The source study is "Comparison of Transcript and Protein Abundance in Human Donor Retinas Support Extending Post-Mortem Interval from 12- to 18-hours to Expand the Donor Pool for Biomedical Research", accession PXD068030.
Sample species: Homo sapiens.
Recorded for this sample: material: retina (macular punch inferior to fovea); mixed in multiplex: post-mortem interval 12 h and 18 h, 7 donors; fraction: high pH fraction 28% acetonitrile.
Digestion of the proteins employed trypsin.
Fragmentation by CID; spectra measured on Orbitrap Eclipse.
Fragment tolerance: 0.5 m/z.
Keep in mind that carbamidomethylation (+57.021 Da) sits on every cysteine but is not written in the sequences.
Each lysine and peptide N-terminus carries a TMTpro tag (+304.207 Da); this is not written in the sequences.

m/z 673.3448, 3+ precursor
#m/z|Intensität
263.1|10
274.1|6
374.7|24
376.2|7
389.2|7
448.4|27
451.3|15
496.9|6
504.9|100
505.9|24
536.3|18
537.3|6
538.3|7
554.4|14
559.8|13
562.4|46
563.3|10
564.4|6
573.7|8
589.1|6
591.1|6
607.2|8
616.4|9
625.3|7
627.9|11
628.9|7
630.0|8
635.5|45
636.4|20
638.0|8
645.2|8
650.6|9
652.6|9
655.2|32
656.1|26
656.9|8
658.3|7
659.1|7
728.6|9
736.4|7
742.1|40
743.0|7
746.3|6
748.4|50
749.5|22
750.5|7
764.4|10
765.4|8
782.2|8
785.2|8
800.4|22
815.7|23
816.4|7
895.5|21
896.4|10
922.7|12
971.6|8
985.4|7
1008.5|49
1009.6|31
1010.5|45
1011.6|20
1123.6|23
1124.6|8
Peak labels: y2 +VR = 274.1, y3 +D = 389.2, y4 +F = 536.3, y6 +DL = 764.4, y8 +PF = 1008.5, y8++ = 504.9, y9 +D = 1123.6, y9++ = 562.4, y13++ = 800.4, b4 = 748.4, b5 +F = 895.5, b5++ = 448.4, b6 +D = 1010.5, b7++ +P = 554.4, b8++ +F = 627.9, b10++ +DL = 742.1, b11++ +F = 815.7, b13++ +DV = 922.7, y6-H2O = 746.3, y4 isotope = 537.3, b4 isotope = 749.5, b5 isotope = 896.4, y8 isotope = 1009.6, b6 isotope = 1011.6, y9 isotope = 1124.6
Possible peptides: {"NSELFDPFDLFDVR": 0.99}
Chemical formula: C87[13C]7H137N19[15N]2O28
Theoretical neutral mass: 2017.0117 Da
Precursor error: +0.4 ppm
Matched intensity: 59%
Cleavages seen: 10 of 13
Protein match: Guanine nucleotide exchange factor VAV2 (VAV2, P52735)
Neutral mass: 2017.013 Da